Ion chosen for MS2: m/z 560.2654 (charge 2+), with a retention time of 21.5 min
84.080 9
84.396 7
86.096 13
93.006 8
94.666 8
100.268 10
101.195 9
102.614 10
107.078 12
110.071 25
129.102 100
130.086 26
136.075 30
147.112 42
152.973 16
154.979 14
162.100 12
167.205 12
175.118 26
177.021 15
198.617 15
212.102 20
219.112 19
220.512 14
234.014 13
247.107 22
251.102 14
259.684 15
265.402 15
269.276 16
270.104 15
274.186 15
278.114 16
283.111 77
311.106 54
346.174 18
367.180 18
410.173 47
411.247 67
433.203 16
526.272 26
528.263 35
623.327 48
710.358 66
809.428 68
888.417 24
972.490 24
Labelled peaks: H immonium = 110.071; Y immonium = 136.075; y1 = 175.118; b2-CH4SO = 247.107; y2 = 274.186; a2 = 283.111; b2 = 311.106; b3-CH4SO = 346.174; b3 = 410.173; y3 = 411.247; y4 = 526.272; y5 = 623.327; y6 = 710.358; y7 = 809.428; y8 = 972.490
Candidate: M(+15.99)YVSPDHVR
P(correct): 99%
Other contenders: none close
Calculated mass: 1118.5179 Da
Matched intensity: 51%
Bonds covered: 8 of 8
Protein match: ATP-dependent zinc metalloprotease FtsH (ftsH, A0A2G9IGA4)
Protein positions: 77-85
Species: Prevotella intermedia
Order not fixed by the main ion series: none

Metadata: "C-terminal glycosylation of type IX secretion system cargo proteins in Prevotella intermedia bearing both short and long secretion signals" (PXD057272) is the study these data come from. Sample: Prevotella intermedia ATCC 25611 = DSM 20706. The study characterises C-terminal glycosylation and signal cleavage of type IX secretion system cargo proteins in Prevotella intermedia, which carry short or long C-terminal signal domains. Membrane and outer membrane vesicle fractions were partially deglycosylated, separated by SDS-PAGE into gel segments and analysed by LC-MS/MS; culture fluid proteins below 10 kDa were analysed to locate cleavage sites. Sample conditions: strain: ATCC 25611; medium: brain-heart infusion and tryptic soy broth with hemin, vitamin K and cysteine; time: 24 h growth. Proteins were digested with trypsin. Note that the instrument was Orbitrap Fusion Lumos.